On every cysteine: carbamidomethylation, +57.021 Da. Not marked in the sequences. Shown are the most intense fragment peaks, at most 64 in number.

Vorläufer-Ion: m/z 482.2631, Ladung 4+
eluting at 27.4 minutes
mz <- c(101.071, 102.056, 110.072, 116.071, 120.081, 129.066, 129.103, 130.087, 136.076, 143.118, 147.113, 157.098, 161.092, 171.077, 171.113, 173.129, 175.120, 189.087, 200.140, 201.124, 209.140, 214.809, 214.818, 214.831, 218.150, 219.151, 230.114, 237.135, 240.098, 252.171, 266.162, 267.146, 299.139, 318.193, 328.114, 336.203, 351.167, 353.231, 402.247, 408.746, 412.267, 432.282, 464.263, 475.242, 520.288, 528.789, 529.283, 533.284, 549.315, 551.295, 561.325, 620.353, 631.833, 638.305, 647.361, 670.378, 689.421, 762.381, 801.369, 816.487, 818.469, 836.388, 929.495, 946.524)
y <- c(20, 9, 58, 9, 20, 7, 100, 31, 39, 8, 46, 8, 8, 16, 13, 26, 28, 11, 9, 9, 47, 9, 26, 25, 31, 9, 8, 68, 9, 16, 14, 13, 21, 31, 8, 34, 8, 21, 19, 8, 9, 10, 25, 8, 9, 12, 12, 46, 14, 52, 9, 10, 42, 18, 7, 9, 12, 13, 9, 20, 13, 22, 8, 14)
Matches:
1. HVVQSISTQQEKETIAK	99%
Mods: none; Chemical formula: C82H140N24O29; Bonds covered: 12 of 16; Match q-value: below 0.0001; Protein: ATP synthase peripheral stalk subunit b, mitochondrial (ATP5PB, P24539); Position in protein: 222-238; Species: Homo sapiens; Order not fixed by the main ion series: H1-V2, S7-Q9, T14-I15
Explained peaks: 101.071 Imm-Q, 102.056 Imm-E, 110.072 Imm-H, 129.103 y1-H2O, 130.087 y1-NH3, 147.113 y1, 161.092 int ST-CO, 171.077 int ST-H2O, 189.087 int ST, 200.140 y2-H2O, 201.124 y2-NH3, 209.140 a2, 218.150 y2, 230.114 int TQ, 237.135 b2, 267.146 b5-H2O++, 318.193 b3-H2O, 336.203 b3, 432.282 y4, 464.263 b4, 528.789 y9-H2O++, 529.283 y9-NH3++, 533.284 b5-H2O, 551.295 b5, 561.325 y5, 631.833 y11++, 689.421 y6, 818.469 y7, 929.495 y8-NH3, 946.524 y8

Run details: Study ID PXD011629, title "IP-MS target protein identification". Recorded for this sample: material: SDS-PAGE gel band of immunoprecipitate; treatment: immunoprecipitation with monoclonal antibody; extract: antibody pull-down, in-gel digest. enzyme=trypsin. Fragmentation was carried out by HCD.